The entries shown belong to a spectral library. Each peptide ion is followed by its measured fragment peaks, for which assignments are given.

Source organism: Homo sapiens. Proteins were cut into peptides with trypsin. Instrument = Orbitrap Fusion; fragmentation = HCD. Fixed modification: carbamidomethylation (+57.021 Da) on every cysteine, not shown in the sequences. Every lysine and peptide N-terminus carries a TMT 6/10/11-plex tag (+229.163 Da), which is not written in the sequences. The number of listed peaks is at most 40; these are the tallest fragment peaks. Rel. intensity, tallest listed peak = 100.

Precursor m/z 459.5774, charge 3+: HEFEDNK
120.080; 100 [imm. F]
136.075; 6
157.124; 4
170.120; 10
173.149; 8
175.118; 6
175.156; 5
184.118; 11 [b1++]
227.066; 3
230.170; 83 [tag ion]
231.112; 7
234.641; 9
248.180; 23
248.639; 20 [b2++]
249.123; 4
299.170; 13
308.175; 20
313.243; 5
322.173; 9 [b3++]
330.273; 3
339.234; 11 [a1]
345.193; 6
346.200; 11
359.207; 3
367.228; 58 [b1]
376.275; 31 [y1]
386.258; 6
431.292; 5
468.275; 9 [a2]
473.287; 6 [y2-NH3]
490.317; 24 [y2]
496.270; 61 [b2]
539.288; 6
588.318; 4 [y3-NH3]
605.344; 22 [y3]
615.341; 6 [a3]
643.337; 10 [b3]
716.377; 8 [y4-H2O]
717.370; 5
734.384; 8 [y4]
Conf.: 99%

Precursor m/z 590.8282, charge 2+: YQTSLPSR
136.075; 8 [imm. Y]
158.093; 15 [y1-NH3]
173.149; 7
175.119; 57 [y1]
175.155; 8
185.090; 8 [internal-PS]
186.152; 7
188.159; 8
226.260; 9
230.170; 100 [tag ion]
245.124; 10 [y2-NH3]
248.180; 25
342.176; 33 [y3-NH3]
359.202; 15 [y3]
365.236; 9 [a1]
376.276; 21
393.232; 12 [b1]
472.289; 5 [y4]
475.242; 9
519.255; 10
521.294; 9 [b2]
558.339; 6
558.839; 11
559.326; 14 [y5]
581.825; 9 [prec-H2O++]
622.340; 12 [b3]
660.367; 9 [y6]
661.331; 7
681.373; 6 [a4]
691.362; 10 [b4-H2O]
709.371; 37 [b4]
788.428; 16 [y7]
794.461; 10 [a5]
822.458; 20 [b5]
823.451; 7
951.488; 10
1005.508; 6
1006.528; 9 [b7]
1022.549; 22
1023.531; 46
Conf.: 99%

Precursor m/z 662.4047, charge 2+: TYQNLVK
136.075; 9 [imm. Y]
173.149; 13
175.118; 9
175.156; 8
188.159; 6
226.256; 8
226.287; 6
230.169; 100 [tag ion]
248.180; 11
287.190; 10
303.221; 18 [a1]
331.216; 37 [b1]
376.274; 57 [y1]
402.211; 12
466.283; 9 [a2]
475.343; 33 [y2]
494.282; 21 [b2]
588.425; 20 [y3]
594.344; 9 [a3]
622.337; 26 [b3]
645.361; 5
653.890; 18 [prec-NH3++]
702.469; 20 [y4]
708.386; 8 [a4]
736.380; 44 [b4]
813.506; 9 [y5-NH3]
821.471; 16 [a5]
830.531; 10 [y5]
849.463; 35 [b5]
948.529; 25 [b6]
993.591; 19 [y6]
1094.633; 17
1148.652; 5
1149.651; 6
1150.677; 6
1151.665; 9
1165.676; 30
1166.680; 31
1168.683; 39
1169.682; 52
Conf.: 99%

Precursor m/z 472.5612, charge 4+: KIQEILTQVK
120.081; 2
183.112; 4
197.127; 3
226.270; 14
230.111; 3 [internal-TQ]
230.169; 25 [tag ion]
293.199; 4
294.218; 3 [b1++]
313.691; 2
330.270; 2
336.761; 5
343.254; 2
350.759; 10 [b2++]
359.210; 3
376.274; 59 [y1]
400.791; 5
414.290; 3
414.788; 24 [b3++]
428.952; 2
444.300; 4
465.311; 36
475.344; 32 [y2]
478.810; 7
479.309; 100 [b4++]
512.852; 2
521.853; 16
535.353; 5
535.851; 46 [b5++]
578.398; 2
578.894; 2
586.376; 10 [y3-NH3]
592.395; 16 [b6++]
603.402; 9 [y3]
620.909; 2
633.912; 15 [b7-H2O++]
642.916; 3 [b7++]
643.407; 3
651.432; 2
704.449; 6 [y4]
957.611; 3 [b4]
Conf.: 99%

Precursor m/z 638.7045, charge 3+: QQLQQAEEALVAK
120.081; 9
173.092; 9 [internal-AE-CO]
185.165; 5
200.103; 6 [internal-QA]
201.086; 26 [internal-AE]
226.264; 14
230.169; 34 [tag ion]
240.097; 6
241.080; 10 [internal-EE-H2O]
257.124; 7 [internal-QQ]
259.092; 14 [internal-EE]
277.677; 6
300.189; 16
311.134; 7 [internal-QAE-H2O]
312.119; 8 [internal-AEE-H2O]
329.144; 9 [internal-QAE]
330.127; 13 [internal-AEE]
358.228; 9 [b1]
364.217; 27
372.731; 7
376.275; 56 [y1]
419.734; 6
428.246; 33
447.312; 100 [y2]
463.766; 37
486.286; 45 [b2]
546.379; 65 [y3]
571.377; 7 [a3]
599.369; 50 [b3]
659.463; 24 [y4]
727.429; 58 [b4]
730.498; 11 [y5]
827.491; 6 [a5]
855.486; 37 [b5]
859.545; 6 [y6]
926.525; 19 [b6]
1055.558; 9 [b7]
1120.659; 5
1184.603; 8 [b8]
1255.634; 8 [b9]
Conf.: 99%